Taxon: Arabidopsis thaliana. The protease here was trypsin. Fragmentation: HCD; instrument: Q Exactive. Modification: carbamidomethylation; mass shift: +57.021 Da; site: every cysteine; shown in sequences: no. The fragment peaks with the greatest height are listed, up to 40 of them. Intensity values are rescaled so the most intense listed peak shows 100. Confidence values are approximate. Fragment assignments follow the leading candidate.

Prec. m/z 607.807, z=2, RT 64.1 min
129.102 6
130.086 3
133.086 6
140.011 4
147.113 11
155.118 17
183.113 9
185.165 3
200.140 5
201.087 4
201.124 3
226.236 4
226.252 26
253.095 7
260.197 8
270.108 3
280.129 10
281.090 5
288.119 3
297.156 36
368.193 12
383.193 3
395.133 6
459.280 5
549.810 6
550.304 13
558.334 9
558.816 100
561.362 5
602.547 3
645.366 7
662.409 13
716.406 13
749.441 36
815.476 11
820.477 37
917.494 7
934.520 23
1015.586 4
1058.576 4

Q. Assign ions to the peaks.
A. y(1) +K at 147.113, y(2) +L at 260.197, y(5) +STI at 561.362, y(6) +T at 662.409, y(7) +S at 749.441, y(8) +A at 820.477, y(9) +N at 934.520, b(2) +S(+79.97)L at 281.090, b(3) +N at 395.133, y(1)-H2O at 129.102, y(1)-NH3 at 130.086, y(9)-NH3 at 917.494, b(2)-H3PO4 at 183.113, b(3)-H3PO4 at 297.156, b(4)-H3PO4 at 368.193, a(1) at 140.011, a(2) at 253.095, precursor-H3PO4++ at 558.816

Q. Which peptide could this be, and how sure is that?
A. S(+79.97)LNASTSTILK 0.99

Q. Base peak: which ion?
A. Assignment for m/z 558.816: precursor-H3PO4++, i.e. the whole peptide after loss of phosphoric acid.

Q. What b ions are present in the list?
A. b2 and b3.

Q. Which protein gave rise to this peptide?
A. Microtubule-associated protein 70-3 (MAP70.3, Q9ZUA3), residues 444 to 454; it is shared, with other genes numbering 2.